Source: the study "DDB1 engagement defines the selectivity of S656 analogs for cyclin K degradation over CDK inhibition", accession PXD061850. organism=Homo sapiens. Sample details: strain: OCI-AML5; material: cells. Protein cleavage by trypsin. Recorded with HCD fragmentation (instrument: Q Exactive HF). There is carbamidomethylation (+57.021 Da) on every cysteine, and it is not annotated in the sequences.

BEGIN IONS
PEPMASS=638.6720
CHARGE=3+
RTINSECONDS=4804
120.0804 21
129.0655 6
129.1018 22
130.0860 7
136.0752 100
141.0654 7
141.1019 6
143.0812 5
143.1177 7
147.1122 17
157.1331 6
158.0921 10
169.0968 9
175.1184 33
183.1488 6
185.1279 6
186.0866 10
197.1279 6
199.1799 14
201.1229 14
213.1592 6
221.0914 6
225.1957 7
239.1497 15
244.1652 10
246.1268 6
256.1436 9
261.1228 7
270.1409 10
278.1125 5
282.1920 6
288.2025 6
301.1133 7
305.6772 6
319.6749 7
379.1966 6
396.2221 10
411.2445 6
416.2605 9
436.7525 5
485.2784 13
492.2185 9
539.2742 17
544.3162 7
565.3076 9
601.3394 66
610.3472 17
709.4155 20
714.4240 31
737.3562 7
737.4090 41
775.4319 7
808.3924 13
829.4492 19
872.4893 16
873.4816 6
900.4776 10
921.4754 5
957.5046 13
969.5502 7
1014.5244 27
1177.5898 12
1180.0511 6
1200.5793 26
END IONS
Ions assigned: y1 175.1184, y2 288.2025, y3 416.2605, y4 544.3162, y5 601.3394, y6 714.4240, y7 829.4492, y11 1177.5898, b2 282.1920, b4 539.2742, b4^2+ 270.1409, b5^2+ 319.6749, b6 737.4090, b7 900.4776, b9 1014.5244, b11 1200.5793, y1-NH3 158.0921, y15-NH3^2+ 808.3924, a6 709.4155, precursor^2+ 957.5046, GA internal 129.0655, GQ internal 186.0866, YG internal 221.0914, YGG internal 278.1125, GGAD internal 301.1133, imm(Y) 136.0752
Potential peptides:
1) [Delta:H(2)C(2)]-VRPCVVYGGADIGQQIR [0.90]
Calculated monoisotopic mass: 1912.9942 Da | Intensity explained: 60% | Bond coverage: 13 of 16 | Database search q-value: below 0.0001 | Measured neutral mass: 1912.994 Da | Order not fixed by the main ion series: V1-R2, P3-C4